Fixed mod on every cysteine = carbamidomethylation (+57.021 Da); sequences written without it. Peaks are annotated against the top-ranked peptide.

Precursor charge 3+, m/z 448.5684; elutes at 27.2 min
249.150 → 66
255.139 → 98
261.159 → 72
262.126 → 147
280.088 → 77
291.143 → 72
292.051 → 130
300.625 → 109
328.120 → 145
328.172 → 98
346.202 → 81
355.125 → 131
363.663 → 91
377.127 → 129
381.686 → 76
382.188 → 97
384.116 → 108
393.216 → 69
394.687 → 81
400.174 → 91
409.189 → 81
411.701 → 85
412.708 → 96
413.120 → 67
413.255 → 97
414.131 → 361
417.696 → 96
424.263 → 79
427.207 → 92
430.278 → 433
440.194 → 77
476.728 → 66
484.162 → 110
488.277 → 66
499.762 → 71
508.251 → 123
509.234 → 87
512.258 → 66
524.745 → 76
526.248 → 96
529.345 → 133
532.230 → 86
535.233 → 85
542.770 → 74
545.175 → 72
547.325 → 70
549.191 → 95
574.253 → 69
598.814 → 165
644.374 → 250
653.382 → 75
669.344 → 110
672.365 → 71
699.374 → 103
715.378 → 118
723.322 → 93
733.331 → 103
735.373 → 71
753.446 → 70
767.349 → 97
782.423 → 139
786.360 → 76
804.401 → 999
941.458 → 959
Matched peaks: 430.28 is y4+; 529.35 is y5+ +V; 644.37 is y6+ +D; 804.40 is y7+ +C; 941.46 is y8+ +H; 598.81 is y11++ +LAA; 261.16 is b2+ +FL; 413.26 is y4-NH3+; 484.16 is int(AHCD)
Proposed peptides:
  FLAAHCDVGVVR (99%)
Molecular formula: C59H94N18O16S
Precursor mass error: +1.3 ppm
Share of listed intensity explained: 38%
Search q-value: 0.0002
Residues the ladder does not order: G9-R12

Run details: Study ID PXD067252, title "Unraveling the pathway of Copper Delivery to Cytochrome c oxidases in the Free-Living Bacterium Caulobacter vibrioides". The sample originates from Caulobacter vibrioides NA1000. Sample details: strain: NA1000; material: whole cells. Protease: trypsin. Tandem mass spectra were obtained on timsTOF Pro.